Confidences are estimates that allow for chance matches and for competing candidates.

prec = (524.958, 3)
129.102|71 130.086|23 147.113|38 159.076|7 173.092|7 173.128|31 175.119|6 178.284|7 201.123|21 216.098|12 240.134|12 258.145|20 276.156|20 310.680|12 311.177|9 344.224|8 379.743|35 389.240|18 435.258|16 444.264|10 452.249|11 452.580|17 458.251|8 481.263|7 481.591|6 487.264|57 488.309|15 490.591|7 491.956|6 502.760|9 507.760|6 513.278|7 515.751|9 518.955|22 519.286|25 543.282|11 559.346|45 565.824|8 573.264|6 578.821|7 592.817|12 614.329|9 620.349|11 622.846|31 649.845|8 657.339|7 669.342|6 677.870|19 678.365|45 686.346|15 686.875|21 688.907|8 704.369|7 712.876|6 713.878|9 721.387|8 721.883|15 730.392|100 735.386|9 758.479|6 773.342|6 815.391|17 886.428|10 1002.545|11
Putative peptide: LSQNKDEAKAVIEK
How sure: firm
PTMs: none | Calculated mass: 1571.8519 Da | Matched intensity: 79% | Source protein: Poly [ADP-ribose] polymerase 1 (Parp1, P11103) | Species: Mus musculus | Neutral mass: 1571.852 Da | Residues whose order the peaks leave open: none
Interpreted peaks:
y1: 147.113
y2: 276.156
y3: 389.240
y4: 488.309
y5: 559.346
y6^2: 344.224
y7: 758.479
y7^2: 379.743
y8^2: 444.264
y9: 1002.545
y10^2: 565.824
y11^2: 622.846
y12^2: 686.875
y12^3: 458.251
y13^2: 730.392
y13^3: 487.264
b2: 201.123
b6: 686.346
b7: 815.391
b8: 886.428
b9^2: 507.760
b10^2: 543.282
b11^2: 592.817
b13^2: 713.878
y1-H2O: 129.102
y1-NH3: 130.086
y2-H2O: 258.145
y8-H2O^2: 435.258
y11-NH3^2: 614.329
y12-H2O^2: 677.870
y12-NH3^2: 678.365
y13-H2O^2: 721.387
y13-NH3^2: 721.883
a2: 173.128
precursor-H2O^3: 518.955
precursor-NH3^3: 519.286
internal SQ: 216.098

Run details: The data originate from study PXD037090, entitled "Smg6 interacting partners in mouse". Organism: Mus musculus. Experimental condition: material: chromatoid body from testis; genotype: control (Smg6 floxed, Ngn3-Cre negative); extract: DDX4 immunoprecipitation (chromatoid body isolation). Proteins were cut into peptides with trypsin. How were the spectra acquired? On LTQ Orbitrap Elite, using HCD.